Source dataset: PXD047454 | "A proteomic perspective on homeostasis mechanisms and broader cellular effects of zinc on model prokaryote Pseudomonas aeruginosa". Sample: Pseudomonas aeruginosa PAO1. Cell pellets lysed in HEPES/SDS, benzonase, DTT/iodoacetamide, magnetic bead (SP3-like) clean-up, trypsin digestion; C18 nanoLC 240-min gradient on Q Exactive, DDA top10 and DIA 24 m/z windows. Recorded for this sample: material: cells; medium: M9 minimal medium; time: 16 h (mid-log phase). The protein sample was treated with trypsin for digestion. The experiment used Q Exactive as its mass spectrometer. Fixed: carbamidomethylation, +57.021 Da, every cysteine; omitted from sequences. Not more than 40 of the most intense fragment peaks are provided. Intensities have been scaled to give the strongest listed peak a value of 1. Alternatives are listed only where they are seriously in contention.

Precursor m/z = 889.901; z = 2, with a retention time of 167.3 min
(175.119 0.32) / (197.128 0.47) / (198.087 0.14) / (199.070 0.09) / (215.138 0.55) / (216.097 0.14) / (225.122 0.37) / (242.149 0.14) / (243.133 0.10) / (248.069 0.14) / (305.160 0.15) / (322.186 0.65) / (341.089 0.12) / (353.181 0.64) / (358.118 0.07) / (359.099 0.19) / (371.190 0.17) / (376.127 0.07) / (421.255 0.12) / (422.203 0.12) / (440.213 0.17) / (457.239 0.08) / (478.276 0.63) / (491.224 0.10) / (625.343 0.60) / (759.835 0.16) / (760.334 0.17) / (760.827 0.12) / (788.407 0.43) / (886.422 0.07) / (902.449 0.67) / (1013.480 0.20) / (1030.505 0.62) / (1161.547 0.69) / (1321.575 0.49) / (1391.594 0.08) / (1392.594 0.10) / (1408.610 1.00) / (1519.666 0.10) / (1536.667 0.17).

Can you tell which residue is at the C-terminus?
Arginine, written R.

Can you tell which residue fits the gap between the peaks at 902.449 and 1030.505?
Gap 128.056: glutamine (Q), residue mass 128.059.

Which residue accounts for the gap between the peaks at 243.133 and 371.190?
The separation is 128.057, consistent with glutamine (Q) at residue mass 128.059.

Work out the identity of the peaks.
175.12: y1
198.09: internal QS-H2O
215.14: a2
216.10: internal QS
225.12: b2-H2O
242.15: internal LQ
243.13: b2
248.07: internal SC
305.16: y2-NH3
322.19: y2
353.18: b3-H2O
358.12: internal QSC-H2O
371.19: b3
376.13: internal QSC
421.26: y3
440.21: b4-H2O
478.28: y4
625.34: y5
759.84: y12-H2O++
760.33: y12-H2O++ M+1
788.41: y6
902.45: y7
1013.48: y8-NH3
1030.51: y8
1161.55: y9
1321.58: y10
1391.59: y11-NH3
1392.59: y11-NH3 M+1
1408.61: y11
1536.67: y12

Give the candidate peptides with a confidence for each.
ELQSCMQNYFGVFR - 99%

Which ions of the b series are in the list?
b2 and b3.

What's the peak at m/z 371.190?
That peak, m/z 371.190, is b3: the first 3 residues (ELQ), charge 1+.

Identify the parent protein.
Succinate dehydrogenase flavoprotein subunit (sdhA, Q9I3D5), residues 464 to 477.